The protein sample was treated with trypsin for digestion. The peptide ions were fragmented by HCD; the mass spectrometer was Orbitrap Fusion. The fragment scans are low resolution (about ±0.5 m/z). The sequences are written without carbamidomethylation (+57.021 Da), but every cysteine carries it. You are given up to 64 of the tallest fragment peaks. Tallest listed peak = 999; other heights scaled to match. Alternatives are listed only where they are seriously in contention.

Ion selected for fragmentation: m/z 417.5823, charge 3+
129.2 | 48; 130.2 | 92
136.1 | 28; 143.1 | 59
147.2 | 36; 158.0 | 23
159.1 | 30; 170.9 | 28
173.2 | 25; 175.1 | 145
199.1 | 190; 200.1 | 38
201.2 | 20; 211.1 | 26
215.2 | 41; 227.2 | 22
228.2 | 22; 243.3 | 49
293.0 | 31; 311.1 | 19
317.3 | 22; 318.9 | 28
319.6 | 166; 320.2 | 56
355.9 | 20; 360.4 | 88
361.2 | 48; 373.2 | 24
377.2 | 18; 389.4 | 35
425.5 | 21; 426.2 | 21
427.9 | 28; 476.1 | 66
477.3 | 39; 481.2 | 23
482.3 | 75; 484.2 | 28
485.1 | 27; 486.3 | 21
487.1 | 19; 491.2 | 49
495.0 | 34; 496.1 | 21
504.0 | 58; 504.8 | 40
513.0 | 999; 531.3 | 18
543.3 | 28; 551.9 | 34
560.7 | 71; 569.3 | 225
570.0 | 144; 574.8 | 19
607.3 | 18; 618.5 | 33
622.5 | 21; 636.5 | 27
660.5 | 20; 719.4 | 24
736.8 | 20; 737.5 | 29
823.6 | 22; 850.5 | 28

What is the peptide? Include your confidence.
1. LLGLTDRGHLR	0.99

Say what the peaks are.
513.0: y9++
569.3: y10++
199.1: a2+
319.6: y5++
175.1: y1+
427.9: y7++
227.2: b2+